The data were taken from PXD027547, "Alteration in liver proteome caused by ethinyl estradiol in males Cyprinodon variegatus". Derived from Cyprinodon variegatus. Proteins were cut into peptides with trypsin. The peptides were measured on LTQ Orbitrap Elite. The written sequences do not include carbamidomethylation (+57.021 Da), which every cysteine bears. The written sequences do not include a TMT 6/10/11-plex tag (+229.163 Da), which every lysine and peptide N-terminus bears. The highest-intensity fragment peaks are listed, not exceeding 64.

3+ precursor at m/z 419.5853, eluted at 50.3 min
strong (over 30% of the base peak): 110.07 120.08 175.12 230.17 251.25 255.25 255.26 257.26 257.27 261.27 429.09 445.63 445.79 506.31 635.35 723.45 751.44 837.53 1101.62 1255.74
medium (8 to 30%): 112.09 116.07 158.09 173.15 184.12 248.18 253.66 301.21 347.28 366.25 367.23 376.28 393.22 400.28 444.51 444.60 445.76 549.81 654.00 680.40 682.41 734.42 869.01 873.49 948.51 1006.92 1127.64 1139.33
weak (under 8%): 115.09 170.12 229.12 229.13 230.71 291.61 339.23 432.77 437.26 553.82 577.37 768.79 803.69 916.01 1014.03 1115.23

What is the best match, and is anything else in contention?
HRVELFAR
Assignment confidence: 99%

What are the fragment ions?
175.12	y1
393.22	y3
506.31	y4
253.66	y4^2
635.35	y5
734.42	y6
445.76	y7^2
367.23	b1
184.12	b1^2
751.44	b4
432.77	b5^2
158.09	y1-NH3
229.13	y2-NH3
873.49	y7-NH3
437.26	y7-NH3^2
339.23	a1
723.45	a4
110.07	immonium H
112.09	immonium R-NH3
120.08	immonium F
230.17	intact tag

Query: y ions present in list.
y1, y3, y4, y5, y6 and y7.

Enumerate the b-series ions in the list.
b1, b4 and b5.

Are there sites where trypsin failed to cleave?
1 left uncut: after R2.